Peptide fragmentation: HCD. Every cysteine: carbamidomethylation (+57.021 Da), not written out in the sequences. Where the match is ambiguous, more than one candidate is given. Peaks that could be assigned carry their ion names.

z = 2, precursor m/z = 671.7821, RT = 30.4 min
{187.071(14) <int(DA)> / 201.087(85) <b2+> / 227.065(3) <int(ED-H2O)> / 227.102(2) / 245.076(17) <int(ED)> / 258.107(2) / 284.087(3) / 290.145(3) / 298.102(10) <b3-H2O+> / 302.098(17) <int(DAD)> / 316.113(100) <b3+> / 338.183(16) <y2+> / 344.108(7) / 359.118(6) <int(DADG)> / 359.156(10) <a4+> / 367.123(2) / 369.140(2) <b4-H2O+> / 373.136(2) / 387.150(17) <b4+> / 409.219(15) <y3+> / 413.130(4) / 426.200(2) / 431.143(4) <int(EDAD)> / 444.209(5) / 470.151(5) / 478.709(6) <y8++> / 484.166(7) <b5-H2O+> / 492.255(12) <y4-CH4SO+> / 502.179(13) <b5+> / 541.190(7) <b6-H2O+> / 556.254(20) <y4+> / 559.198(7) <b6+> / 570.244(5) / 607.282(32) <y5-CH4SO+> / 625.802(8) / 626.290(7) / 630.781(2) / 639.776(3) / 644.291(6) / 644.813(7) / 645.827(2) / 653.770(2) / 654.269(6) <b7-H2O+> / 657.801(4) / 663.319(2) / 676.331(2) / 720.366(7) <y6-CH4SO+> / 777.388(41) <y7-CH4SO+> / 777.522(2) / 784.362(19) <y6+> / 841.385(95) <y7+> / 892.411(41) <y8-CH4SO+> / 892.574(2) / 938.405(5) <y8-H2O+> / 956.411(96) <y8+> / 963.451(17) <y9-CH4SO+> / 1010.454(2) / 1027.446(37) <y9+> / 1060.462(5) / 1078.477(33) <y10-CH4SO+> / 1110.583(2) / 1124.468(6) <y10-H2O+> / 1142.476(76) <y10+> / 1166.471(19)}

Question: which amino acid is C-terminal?
Residue: arginine (R).

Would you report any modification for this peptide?
Yes, as follows: oxidation on M9.

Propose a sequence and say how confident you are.
AEDADGIDM[+15.9949]AYR 99%

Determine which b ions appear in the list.
b2, b3, b4, b5 and b6.